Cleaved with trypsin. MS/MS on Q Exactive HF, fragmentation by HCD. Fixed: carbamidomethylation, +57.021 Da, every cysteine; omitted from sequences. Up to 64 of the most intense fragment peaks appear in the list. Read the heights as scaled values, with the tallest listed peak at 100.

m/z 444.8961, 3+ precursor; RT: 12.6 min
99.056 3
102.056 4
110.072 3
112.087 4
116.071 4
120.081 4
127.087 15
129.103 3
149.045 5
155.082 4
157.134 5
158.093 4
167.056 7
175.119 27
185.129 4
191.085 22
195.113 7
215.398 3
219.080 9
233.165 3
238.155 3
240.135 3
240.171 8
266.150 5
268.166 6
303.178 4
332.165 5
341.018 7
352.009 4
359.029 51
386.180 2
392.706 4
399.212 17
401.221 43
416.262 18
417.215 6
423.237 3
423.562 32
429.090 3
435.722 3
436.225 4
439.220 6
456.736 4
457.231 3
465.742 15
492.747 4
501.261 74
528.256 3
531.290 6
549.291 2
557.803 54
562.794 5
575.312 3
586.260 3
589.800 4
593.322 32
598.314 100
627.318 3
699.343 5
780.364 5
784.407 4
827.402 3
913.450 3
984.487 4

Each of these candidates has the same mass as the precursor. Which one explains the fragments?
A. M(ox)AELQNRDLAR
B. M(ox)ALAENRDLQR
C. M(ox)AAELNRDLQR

Best fit: B

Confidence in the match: near certain
Peaks accounted for:
mz,ion
175.119,y1
303.178,y2
416.262,y3
531.290,y4
266.150,y4++
401.221,y6++
465.742,y7++
501.261,y8++
557.803,y9++
593.322,y10++
219.080,b2
332.165,b3
158.093,y1-NH3
784.407,y6-NH3
392.706,y6-NH3++
913.450,y7-NH3
456.736,y7-H2O++
457.231,y7-NH3++
984.487,y8-NH3
492.747,y8-NH3++
549.291,y9-NH3++
155.082,b2-CH4SO
268.166,b3-CH4SO
191.085,a2
423.562,precursor-CH4SO+++
439.220,precursor-NH3+++
157.134,internal AL-CO
185.129,internal AL
386.180,internal NRD
102.056,immonium E
112.087,immonium R-NH3